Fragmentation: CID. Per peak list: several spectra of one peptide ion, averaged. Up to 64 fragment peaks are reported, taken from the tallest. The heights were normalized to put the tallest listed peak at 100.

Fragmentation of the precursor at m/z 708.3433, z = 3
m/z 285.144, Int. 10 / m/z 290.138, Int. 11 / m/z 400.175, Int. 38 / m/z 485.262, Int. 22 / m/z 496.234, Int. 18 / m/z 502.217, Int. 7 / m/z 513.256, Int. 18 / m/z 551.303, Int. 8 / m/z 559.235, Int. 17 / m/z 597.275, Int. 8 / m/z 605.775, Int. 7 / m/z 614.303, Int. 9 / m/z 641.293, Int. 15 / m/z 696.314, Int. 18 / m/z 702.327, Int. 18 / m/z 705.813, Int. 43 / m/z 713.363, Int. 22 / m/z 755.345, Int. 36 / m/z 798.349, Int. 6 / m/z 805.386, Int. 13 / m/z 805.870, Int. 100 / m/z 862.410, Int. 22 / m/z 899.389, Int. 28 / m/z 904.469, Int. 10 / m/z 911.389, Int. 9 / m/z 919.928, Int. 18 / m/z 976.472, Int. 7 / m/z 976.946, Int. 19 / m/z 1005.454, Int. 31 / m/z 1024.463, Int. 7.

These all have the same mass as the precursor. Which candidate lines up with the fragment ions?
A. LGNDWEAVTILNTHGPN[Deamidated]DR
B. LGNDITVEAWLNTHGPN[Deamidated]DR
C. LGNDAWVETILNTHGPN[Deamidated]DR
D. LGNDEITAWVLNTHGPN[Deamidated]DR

B, peptide LGNDITVEAWLNTHGPN[Deamidated]DR.

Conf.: 99%
Peak assignments:
y2 290.138
b4 400.175
a5 485.262
b5-NH3 496.234
y4 502.217
b5 513.256
y5 559.235
b6-NH3 597.275
y10²⁺ 605.775
b6 614.303
y11²⁺ 641.293
precursor-H2O³⁺ 702.327
y12²⁺ 705.813
b7 713.363
y13²⁺ 755.345
y14²⁺ 805.870
y15²⁺ 862.410
y8 911.389
y16²⁺ 919.928
y17²⁺ 976.946
y18²⁺ 1005.454
y9 1024.463